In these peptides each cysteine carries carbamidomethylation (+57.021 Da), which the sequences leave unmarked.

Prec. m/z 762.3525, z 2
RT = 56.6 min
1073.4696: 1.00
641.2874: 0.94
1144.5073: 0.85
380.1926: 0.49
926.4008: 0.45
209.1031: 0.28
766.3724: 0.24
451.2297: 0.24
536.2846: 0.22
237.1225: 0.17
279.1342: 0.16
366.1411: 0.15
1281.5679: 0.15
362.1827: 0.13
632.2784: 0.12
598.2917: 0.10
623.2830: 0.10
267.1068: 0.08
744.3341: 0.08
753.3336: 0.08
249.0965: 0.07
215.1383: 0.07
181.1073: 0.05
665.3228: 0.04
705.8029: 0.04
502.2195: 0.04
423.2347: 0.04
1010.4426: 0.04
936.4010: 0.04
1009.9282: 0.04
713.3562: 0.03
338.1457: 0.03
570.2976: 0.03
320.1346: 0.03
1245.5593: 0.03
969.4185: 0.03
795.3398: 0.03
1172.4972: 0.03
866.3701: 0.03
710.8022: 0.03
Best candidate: LEHAFCTETRPY (99%)
Theoretical neutral mass: 1522.6875 Da
Precursor mass error: +2.0 ppm
Protein: Methylthioribose-1-phosphate isomerase (MRI1, Q9BV20)
Position in protein: 194-205
Taxon: Homo sapiens
Precursor neutral mass: 1522.690 Da
Residues the ladder does not order: T9-R10, P11-Y12
Marked peaks: 1073.4696 is y8+, 641.2874 is y10++, 1144.5073 is y9+, 380.1926 is b3+, 926.4008 is y7+, 209.1031 is int. HA, 766.3724 is y6+, 451.2297 is b4+, 536.2846 is y4+, 279.1342 is y2+, 1281.5679 is y10+, 362.1827 is b3-H2O+, 632.2784 is y10-H2O++, 598.2917 is b5+, 623.2830 is b10++, 267.1068 is int. EH, 249.0965 is int. EH-H2O, 215.1383 is a2+, 181.1073 is int. HA-CO, 665.3228 is y5+, 705.8029 is y11++, 423.2347 is a4+, 338.1457 is int. EHA, 320.1346 is int. EHA-H2O, 1245.5593 is b10+

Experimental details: In terms of species, the sample is from Homo sapiens. Conditions of this sample: run type: fraction series; material: cell lysate tryptic digest; method: 2D SCX-RP UHPLC-MS/MS, long gradients; fraction: SCX 50 mM salt step. Fragmented by HCD.